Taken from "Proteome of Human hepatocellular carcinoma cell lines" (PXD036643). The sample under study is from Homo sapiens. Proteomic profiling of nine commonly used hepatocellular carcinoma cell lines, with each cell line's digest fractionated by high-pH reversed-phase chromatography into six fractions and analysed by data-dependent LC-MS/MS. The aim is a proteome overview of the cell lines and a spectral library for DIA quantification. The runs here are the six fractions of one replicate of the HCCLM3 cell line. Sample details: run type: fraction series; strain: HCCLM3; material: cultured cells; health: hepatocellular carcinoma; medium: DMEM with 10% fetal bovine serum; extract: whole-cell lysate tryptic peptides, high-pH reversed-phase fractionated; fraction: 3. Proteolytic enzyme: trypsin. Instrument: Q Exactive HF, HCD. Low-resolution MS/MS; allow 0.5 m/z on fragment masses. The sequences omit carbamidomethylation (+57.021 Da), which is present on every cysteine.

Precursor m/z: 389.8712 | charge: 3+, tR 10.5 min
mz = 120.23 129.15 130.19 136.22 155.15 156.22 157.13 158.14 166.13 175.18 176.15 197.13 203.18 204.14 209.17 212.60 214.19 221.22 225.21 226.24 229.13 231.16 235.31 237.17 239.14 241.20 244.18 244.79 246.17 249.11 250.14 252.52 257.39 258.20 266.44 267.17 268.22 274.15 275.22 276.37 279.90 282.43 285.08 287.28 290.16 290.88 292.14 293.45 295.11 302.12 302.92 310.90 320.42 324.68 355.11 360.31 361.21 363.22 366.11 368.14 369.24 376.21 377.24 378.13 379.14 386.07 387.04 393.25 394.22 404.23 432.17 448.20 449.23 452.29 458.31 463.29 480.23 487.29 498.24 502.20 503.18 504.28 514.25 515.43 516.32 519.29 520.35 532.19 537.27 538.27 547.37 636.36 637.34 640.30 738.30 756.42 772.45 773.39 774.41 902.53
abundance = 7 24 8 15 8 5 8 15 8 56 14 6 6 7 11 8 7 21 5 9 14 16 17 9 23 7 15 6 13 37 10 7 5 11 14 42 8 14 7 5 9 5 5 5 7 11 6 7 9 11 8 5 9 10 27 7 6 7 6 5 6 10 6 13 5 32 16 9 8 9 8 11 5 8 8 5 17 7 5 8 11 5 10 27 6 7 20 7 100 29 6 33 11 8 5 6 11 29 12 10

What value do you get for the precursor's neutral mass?
Take the m/z, subtract 1.00728, multiply what remains by 3, and you get 1166.592 Da.

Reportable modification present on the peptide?
Nope.

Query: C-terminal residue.
Arginine [R].

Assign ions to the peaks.
mz,ion
175.18,y1
246.17,y2
393.25,y3
480.23,y4
537.27,y5
636.36,y6
773.39,y7
902.53,y8
520.35,y9^2
532.19,b4
157.13,y1-H2O
229.13,y2-NH3
376.21,y3-NH3
519.29,y5-H2O
249.11,b2-NH3
514.25,b4-H2O
538.27,y5 M+1
637.34,y6 M+1
774.41,y7 M+1

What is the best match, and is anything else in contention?
KHEHVGSFAR
Estimated confidence: firm

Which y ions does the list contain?
y1, y2, y3, y4, y5, y6, y7, y8 and y9.

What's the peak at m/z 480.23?
The ion at m/z 480.23 is y4, corresponding to the last 4 residues (SFAR), charge 1+.

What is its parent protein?
Elongin-A (ELOA, Q14241), residues 57 to 66.

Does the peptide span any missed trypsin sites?
Yes; the enzyme missed 1, after K1.